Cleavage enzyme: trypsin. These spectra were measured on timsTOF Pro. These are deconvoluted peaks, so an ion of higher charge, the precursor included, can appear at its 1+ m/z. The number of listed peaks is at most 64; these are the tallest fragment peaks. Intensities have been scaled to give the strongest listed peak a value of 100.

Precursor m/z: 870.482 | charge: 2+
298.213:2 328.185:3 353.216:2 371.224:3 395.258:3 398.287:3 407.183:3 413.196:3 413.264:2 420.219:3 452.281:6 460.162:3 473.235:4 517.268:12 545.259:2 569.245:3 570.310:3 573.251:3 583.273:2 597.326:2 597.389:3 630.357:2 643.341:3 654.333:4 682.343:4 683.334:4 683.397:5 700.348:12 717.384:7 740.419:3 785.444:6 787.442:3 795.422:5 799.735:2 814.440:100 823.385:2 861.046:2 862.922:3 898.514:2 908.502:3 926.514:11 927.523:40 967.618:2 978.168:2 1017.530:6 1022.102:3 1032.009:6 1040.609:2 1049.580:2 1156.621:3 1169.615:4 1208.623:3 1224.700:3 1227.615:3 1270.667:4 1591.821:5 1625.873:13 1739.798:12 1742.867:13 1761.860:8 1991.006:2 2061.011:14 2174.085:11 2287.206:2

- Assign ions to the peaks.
  y8 = 814.440, y9 = 927.523, y5 = 517.268, b7 = 700.348, b9 = 926.514, y7 = 717.384, b5-H2O = 452.281, b8-H2O = 795.422, y12 = 1270.667, b7-H2O = 682.343, b4 = 371.224, b9-H2O = 908.502, y4 = 420.219, y10 = 1040.609, b4-H2O = 353.216, y6 = 630.357

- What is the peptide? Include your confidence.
  1) LIGSVDDLLPSLPASSR | 99%

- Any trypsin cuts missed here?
  No.

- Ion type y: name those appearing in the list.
  y4, y5, y6, y7, y8, y9, y10 and y12.